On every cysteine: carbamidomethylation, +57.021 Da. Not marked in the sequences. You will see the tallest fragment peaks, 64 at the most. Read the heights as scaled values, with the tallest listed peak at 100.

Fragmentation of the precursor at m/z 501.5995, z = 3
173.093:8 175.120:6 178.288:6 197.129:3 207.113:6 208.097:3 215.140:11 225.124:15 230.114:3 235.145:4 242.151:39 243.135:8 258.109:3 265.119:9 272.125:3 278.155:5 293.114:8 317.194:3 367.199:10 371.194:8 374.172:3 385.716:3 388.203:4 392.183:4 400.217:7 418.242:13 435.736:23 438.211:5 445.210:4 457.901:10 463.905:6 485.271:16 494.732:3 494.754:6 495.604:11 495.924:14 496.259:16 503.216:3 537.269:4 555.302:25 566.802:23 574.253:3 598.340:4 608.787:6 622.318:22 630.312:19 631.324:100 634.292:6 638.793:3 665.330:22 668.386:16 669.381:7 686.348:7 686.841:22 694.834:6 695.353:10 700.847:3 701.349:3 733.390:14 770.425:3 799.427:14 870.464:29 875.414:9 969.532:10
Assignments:
y1 +R	175.120
y3 +AA	317.194
y4 +T	418.242
y5 +H	555.302
y5++	278.155
y6 +L	668.386
y7 +M	799.427
y7++	400.217
y8 +A	870.464
y8++	435.736
y9 +V	969.532
y9++	485.271
y10++ +Y	566.802
y11++ +E	631.324
y12++ +Q	695.353
y12+++	463.905
b2 +LQ	242.151
b3 +E	371.194
y11-H2O++	622.318
y12-NH3++	686.841
b2-NH3	225.124
b6-H2O	686.348
precursor-NH3+++	495.924
int TA	173.093
int QE-CO	230.114
int QE	258.109
int EY-CO	265.119
int EY	293.114
int EYV-H2O	374.172
int EYV	392.183
precursor-NH3+++ isotope	496.259
Plausible peptides:
* LQEYVAMLHTAAR 99%
Modifications: none; Elemental formula: C66H107N19O19S; Theoretical neutral mass: 1501.7711 Da; Organism: Escherichia coli; Neutral mass: 1501.777 Da; Order not fixed by the main ion series: none

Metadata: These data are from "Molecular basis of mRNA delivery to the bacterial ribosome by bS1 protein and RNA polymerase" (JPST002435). Origin (species): Escherichia coli. Sample details: fraction: peptide SEC fraction 11. Digested with trypsin. Fragment spectra were generated by HCD and measured on Orbitrap Fusion Lumos.